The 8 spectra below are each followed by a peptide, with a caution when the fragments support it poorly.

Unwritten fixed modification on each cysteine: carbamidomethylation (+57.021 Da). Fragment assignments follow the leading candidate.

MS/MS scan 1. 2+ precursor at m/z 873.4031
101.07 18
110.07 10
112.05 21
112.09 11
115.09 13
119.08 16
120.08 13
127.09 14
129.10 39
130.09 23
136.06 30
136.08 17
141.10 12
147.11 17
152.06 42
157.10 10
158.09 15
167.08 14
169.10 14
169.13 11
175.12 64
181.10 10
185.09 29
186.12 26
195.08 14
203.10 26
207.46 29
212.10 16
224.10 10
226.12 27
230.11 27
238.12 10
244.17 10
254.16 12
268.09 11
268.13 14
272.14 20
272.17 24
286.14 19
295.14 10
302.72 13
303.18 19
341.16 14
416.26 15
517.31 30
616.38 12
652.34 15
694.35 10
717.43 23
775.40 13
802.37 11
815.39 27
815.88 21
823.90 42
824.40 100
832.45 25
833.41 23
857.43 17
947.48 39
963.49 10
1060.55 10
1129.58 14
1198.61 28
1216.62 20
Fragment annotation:
ion	m/z
imm. Q	101.07
imm. R-NH3	112.09
y1-NH3	158.09
y1	175.12
b2-H2O	185.09
b2	203.10
b3-H2O	286.14
y2	303.18
y3	416.26
y4	517.31
y5	616.38
y6	717.43
y7	832.45
y8	947.48
y9	1060.55
y10-H3PO4	1129.58
y11-H3PO4	1216.62
Sequence: TTTQSS[Phospho]IDDTVTLQR (0.75); or TTTQS[Phospho]SIDDTVTLQR (0.20)
These differ only in where the modification sits.

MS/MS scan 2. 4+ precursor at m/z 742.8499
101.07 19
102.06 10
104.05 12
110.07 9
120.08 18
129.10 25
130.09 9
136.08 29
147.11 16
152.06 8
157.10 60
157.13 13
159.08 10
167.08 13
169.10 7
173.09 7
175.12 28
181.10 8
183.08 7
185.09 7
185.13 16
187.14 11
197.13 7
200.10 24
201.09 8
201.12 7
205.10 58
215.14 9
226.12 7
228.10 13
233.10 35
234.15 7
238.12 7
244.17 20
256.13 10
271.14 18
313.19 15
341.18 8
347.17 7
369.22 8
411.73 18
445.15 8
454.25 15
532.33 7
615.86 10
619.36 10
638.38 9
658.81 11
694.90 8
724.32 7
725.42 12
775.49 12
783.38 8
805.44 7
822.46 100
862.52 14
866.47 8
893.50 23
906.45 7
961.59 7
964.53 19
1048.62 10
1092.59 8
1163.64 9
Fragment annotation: none
Sequence: unassigned

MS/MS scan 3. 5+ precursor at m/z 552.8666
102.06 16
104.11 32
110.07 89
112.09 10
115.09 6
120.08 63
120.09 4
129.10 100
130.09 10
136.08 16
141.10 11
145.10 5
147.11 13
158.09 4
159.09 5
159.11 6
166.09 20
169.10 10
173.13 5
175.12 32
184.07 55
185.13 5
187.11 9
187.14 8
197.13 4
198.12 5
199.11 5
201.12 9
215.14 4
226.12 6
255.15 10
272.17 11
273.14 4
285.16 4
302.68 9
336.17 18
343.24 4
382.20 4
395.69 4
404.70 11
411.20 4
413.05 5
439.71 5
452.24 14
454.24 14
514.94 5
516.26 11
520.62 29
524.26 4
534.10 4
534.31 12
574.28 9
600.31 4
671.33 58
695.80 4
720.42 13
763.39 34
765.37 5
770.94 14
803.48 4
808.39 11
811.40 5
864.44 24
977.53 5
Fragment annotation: none
Sequence: unidentified

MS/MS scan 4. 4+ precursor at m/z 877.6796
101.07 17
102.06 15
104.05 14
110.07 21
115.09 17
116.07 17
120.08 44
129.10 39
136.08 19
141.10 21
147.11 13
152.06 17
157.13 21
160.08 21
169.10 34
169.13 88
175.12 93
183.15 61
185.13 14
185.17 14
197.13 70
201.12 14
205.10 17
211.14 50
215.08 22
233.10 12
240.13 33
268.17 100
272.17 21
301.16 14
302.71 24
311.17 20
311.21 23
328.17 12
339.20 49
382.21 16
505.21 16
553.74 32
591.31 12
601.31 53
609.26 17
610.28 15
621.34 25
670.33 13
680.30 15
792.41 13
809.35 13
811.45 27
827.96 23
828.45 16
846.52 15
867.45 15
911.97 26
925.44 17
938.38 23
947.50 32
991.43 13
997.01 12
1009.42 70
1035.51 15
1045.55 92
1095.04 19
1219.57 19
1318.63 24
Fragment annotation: none
Sequence: unknown

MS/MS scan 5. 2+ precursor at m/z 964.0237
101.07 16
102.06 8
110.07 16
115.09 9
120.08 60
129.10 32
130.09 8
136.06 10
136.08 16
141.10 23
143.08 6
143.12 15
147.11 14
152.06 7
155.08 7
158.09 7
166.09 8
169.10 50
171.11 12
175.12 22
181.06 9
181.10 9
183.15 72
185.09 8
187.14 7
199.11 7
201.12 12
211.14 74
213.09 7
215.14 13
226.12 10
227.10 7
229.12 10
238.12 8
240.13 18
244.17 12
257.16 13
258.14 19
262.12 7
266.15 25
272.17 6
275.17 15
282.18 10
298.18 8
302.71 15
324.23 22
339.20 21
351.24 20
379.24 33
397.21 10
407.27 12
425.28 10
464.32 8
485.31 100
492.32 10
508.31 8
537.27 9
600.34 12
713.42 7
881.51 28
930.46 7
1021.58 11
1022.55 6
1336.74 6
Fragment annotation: none
Sequence: not identified

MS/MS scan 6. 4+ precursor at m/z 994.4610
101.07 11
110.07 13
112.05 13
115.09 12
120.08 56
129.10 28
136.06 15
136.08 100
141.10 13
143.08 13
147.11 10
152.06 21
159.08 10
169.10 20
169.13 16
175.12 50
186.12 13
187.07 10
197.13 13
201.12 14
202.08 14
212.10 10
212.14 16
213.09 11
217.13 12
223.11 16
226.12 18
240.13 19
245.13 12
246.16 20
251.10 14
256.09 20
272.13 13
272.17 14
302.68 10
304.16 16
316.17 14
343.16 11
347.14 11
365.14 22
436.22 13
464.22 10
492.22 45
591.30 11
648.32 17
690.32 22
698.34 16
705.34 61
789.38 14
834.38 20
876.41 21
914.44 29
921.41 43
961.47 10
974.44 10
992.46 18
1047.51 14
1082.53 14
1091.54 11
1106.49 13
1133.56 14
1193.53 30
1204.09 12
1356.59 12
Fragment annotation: none
Sequence: no reliable match

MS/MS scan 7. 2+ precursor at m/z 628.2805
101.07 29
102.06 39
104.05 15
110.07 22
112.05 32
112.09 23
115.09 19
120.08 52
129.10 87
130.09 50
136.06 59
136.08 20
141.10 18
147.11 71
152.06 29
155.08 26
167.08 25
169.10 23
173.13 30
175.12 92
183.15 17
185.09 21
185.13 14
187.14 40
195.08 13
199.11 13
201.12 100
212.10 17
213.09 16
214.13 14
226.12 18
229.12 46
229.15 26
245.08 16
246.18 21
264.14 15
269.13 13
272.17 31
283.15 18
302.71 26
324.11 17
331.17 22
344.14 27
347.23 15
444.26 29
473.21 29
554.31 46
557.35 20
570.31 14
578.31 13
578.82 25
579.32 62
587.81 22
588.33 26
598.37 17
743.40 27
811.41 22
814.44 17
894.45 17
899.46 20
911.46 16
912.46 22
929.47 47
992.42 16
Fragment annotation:
ion	m/z
imm. E	102.06
imm. R-NH3	112.09
y1	175.12
a2	201.12
b2	229.12
y2-H2O	324.11
y3-H3PO4	331.17
b3	344.14
y4-H3PO4	444.26
y5-H3PO4	557.35
p-H3PO4^2+	579.32
y7-H3PO4	743.40
y8-H3PO4	814.44
y9-H3PO4	929.47
Sequence: VEDADALLSS[Phospho]R (0.60); or VEDADALLS[Phospho]SR (0.40)
These differ only in where the modification sits.

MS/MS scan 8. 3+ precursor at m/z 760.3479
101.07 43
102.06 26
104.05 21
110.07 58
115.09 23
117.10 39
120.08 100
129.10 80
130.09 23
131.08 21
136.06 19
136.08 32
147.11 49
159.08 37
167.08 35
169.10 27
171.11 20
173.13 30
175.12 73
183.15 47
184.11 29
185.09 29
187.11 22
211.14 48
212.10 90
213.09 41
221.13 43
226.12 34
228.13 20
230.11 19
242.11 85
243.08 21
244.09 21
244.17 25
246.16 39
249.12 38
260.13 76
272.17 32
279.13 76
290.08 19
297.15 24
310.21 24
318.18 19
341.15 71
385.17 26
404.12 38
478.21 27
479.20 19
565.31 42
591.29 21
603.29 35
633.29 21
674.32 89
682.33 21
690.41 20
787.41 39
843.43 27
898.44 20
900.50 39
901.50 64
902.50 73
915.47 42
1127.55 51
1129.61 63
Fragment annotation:
ion	m/z
imm. Q	101.07
imm. E	102.06
imm. F	120.08
y1	175.12
a2	221.13
y2	246.16
b2	249.12
PDQ internal	341.15
y5	603.29
b6-H3PO4	633.29
y6	674.32
y7	787.41
b8-H3PO4	843.43
y8-NH3	898.44
y8	915.47
y10	1127.55
Sequence: TFLS[Phospho]SDPLPNPDQLANNEAR (0.50); or TFLSS[Phospho]DPLPNPDQLANNEAR (0.45)
These differ only in where the modification sits.

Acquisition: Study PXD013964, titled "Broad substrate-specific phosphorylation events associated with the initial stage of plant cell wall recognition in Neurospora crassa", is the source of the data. The sample originates from Neurospora crassa. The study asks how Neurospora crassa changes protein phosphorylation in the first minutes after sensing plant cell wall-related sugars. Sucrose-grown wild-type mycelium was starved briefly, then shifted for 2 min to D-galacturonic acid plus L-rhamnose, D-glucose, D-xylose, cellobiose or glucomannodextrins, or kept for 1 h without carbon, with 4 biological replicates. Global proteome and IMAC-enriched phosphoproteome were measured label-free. MS instrument: Q Exactive.